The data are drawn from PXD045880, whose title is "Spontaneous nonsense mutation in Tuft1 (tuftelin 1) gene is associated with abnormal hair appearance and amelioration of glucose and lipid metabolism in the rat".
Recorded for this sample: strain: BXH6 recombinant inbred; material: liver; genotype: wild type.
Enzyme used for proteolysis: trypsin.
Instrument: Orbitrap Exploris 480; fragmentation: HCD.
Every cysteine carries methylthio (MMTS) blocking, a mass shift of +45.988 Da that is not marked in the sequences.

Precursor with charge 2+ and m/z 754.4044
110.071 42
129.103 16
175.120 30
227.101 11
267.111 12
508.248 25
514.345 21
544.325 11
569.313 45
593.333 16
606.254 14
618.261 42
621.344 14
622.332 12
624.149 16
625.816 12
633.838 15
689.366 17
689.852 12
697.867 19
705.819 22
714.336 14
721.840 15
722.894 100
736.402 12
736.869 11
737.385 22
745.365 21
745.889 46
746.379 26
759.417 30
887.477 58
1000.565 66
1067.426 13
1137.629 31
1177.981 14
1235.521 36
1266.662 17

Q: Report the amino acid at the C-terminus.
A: R, arginine.

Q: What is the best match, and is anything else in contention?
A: {"IQEHLQNTGLAQR": 0.99}

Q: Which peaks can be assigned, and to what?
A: 175.120 = y1 +R, 544.325 = y5, 759.417 = y7 +NT, 887.477 = y8 +Q, 1000.565 = y9 +L, 1137.629 = y10 +H, 569.313 = y10²⁺, 1266.662 = y11 +E, 633.838 = y11²⁺, 697.867 = y12²⁺ +Q, 508.248 = b4, 621.344 = b5 +L, 745.889 = parent-NH3²⁺, 267.111 = EH internal, 110.071 = immonium H